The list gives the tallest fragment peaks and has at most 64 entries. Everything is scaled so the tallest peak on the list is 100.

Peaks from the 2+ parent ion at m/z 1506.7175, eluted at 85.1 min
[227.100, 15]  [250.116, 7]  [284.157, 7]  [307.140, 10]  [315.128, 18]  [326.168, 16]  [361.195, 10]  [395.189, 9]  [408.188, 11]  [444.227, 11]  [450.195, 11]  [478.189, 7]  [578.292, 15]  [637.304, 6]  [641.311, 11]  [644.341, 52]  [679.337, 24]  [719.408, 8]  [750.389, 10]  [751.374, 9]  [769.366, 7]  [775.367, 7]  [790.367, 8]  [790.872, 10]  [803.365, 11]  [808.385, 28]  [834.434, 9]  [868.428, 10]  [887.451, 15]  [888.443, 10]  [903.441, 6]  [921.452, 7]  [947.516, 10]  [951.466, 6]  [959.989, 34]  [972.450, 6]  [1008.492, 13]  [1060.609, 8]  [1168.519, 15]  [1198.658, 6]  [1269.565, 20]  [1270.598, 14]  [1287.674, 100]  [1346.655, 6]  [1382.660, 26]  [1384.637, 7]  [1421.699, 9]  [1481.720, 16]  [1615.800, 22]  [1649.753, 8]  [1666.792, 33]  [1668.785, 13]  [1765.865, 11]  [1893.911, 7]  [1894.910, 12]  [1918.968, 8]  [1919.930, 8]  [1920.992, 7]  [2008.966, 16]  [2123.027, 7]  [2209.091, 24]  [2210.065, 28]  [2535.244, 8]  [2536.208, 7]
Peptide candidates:
1. AENYPEVSIDQVGQVLTC[+57.0215]SLETGLTC[+57.0215]K isolated at M+1 (confidence 60%)
2. AENYPEVSIDQ[+0.9840]VGQVLTC[+57.0215]SLETGLTC[+57.0215]K (confidence 25%)
A deamidated peptide is hard to tell from a heavier isotope of the unmodified one.
Protein match: Mucin-5B (MUC5B, Q9HC84)
Location: 1832-1858
Measured neutral mass: 3011.420 Da (M+1 peak)
Fragment matches under the best match: 307.140 y2+, 408.188 y3+, 578.292 y5+, 679.337 y6+, 808.385 y7+, 921.452 y8+, 1008.492 y9+, 1168.519 y10+, 1269.565 y11+, 1382.660 y12+, 1481.720 y13+, 1666.792 y15+, 1765.865 y16+, 1893.911 y17+, 2008.966 y18+, 2209.091 y20+, 315.128 b3+, 478.189 b4+, 790.367 y7-H2O+, 903.441 y8-H2O+, 1649.753 y15-NH3+, 1384.637 b13-H2O+, 450.195 a4+, 326.168 PEV internal, 641.311 PEVSID internal, 1894.910 y17+ 13C

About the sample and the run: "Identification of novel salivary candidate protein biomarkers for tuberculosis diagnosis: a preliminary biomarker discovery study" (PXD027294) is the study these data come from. organism=Homo sapiens. The peptides come from proteins digested with trypsin. Spectra from Q Exactive, fragmentation method HCD.